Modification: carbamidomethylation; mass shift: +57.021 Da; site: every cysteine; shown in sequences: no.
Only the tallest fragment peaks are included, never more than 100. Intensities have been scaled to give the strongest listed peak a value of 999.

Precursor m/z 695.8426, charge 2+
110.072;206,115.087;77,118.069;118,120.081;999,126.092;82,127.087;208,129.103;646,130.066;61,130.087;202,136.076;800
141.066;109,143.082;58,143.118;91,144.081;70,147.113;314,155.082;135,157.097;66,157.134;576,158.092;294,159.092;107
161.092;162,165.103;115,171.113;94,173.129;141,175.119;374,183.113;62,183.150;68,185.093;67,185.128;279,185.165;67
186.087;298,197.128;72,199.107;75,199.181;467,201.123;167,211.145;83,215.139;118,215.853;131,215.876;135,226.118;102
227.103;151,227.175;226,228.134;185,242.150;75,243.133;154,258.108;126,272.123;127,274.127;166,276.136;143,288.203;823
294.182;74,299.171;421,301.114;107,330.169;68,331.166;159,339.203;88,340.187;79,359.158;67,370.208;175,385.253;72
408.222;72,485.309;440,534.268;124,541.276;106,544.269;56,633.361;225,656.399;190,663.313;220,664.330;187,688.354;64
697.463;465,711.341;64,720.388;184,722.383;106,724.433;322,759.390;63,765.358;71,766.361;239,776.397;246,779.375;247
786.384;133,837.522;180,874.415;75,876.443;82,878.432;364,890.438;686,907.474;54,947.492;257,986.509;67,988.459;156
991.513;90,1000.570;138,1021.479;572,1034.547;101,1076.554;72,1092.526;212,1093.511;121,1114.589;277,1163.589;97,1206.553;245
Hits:
  ALNAMNLEMDLR - secure, 99%
PTMs: none; Molecular formula: C57H99N17O19S2; Precursor mass error: -2.7 ppm; Share of listed intensity explained: 28%; From protein: 3-hydroxyisobutyryl-CoA hydrolase (LOC100823548, I1GXN4); Residues: 74-85; Taxon: Brachypodium distachyon; Order not shown by the fragments: A1-L2
Marked peaks: 157.134 (a2) | 158.092 (y1-17) | 175.119 (y1) | 185.128 (b2) | 288.203 (y2) | 299.171 (b3) | 370.208 (b4) | 534.268 (y4) | 663.313 (y5) | 776.397 (y6) | 890.438 (y7) | 988.459 (b9) | 1021.479 (y8) | 1092.526 (y9) | 1206.553 (y10)

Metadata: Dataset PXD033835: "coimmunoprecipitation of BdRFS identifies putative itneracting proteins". The sample derives from Brachypodium distachyon. Sample details: material: leaf; health: healthy; extract: co-immunoprecipitation eluate, in-gel trypsin digest. Proteins were proteolysed with trypsin. Tandem mass spectra were obtained on Q Exactive HF. Fragment peaks have been charge-reduced to 1+ wherever their charge could be determined.